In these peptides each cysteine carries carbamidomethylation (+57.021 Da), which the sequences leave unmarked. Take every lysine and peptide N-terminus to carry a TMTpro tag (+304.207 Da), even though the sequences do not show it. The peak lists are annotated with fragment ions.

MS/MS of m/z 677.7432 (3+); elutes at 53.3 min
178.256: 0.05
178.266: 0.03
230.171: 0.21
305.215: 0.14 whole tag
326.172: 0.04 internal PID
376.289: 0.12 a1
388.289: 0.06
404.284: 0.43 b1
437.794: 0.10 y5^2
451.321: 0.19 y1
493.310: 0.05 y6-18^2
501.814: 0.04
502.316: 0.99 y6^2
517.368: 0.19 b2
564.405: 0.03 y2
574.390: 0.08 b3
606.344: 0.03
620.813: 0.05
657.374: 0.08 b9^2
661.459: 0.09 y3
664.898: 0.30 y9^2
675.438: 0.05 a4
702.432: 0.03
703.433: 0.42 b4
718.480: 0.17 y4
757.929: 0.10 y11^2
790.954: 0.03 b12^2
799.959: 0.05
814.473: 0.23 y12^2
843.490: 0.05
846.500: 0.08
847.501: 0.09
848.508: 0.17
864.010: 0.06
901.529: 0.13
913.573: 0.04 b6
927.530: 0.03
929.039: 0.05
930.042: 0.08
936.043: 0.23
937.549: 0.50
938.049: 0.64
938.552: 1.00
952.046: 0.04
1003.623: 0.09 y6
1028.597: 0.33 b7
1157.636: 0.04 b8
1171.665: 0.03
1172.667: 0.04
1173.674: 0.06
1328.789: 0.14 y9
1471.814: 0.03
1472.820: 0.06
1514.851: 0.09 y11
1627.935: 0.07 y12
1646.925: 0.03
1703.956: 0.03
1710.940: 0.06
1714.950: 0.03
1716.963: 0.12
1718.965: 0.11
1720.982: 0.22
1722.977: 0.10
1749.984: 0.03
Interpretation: VIGEPIDERGPIK, probability 99%
Modified residues: only the fixed ones; Chemical formula: C79[13C]14H157N19[15N]4O26; Precursor mass error: +2.8 ppm; Explained intensity: 50%; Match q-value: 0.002; Protein: ATP synthase F(1) complex catalytic subunit beta, mitochondrial (Atp5f1b, P56480); Location: 147-159; Order not fixed by the main ion series: P5-I6

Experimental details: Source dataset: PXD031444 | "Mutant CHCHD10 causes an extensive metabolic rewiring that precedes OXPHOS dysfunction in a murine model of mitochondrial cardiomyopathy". Sample origin: Mus musculus. Recorded for this sample: material: heart. Enzyme: trypsin. Fragmentation: HCD; instrument: Orbitrap Fusion Lumos.